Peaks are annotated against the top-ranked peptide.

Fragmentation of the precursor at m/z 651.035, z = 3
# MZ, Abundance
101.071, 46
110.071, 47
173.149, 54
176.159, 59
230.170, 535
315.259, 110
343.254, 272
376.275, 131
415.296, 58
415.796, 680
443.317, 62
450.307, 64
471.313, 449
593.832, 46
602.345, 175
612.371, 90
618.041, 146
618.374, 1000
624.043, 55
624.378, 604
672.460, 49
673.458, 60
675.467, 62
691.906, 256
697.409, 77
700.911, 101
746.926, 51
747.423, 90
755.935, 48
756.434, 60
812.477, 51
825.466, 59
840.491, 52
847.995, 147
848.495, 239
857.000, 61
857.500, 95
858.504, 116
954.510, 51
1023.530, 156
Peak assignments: 376.275: y1, 415.796: y3²⁺, 343.254: b1, 471.313: b2, 697.409: b4, 825.466: b5, 954.510: b6, 450.307: y4-H3PO4²⁺, 691.906: y8-H3PO4²⁺, 755.935: y9-H3PO4²⁺, 1023.530: b7-H3PO4, 315.259: a1, 443.317: a2, 618.374: prec-H3PO4³⁺, 101.071: Imm-Q, 230.170: cleaved tag, 756.434: y9-H3PO4²⁺ M+1
Potential peptides:
#1 (+229.16)-LQPEQES(+79.97)PK(+229.16)K(+229.16): 99%
Mods: a TMT 6/10/11-plex tag on the N-terminus, phosphorylation on S7, a TMT 6/10/11-plex tag on K9 and a TMT 6/10/11-plex tag on K10; Calculated mass: 1950.0796 Da; Intensity explained: 62%; Source protein: Apoptotic chromatin condensation inducer in the nucleus (Acin1, E9PST5); Location: 724-733

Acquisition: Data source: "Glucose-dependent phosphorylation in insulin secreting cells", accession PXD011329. organism=Rattus norvegicus. Experimental condition: strain: INS-1E; material: cell lysate; medium: Krebs-Ringer bicarbonate HEPES buffer; extract: TiO2 phosphopeptide-enriched; multiplexed conditions: high glucose 16.7 mM and low glucose 2.5 mM at 5, 30 and 60 min. The digesting enzyme was trypsin. MS used: LTQ Orbitrap Elite.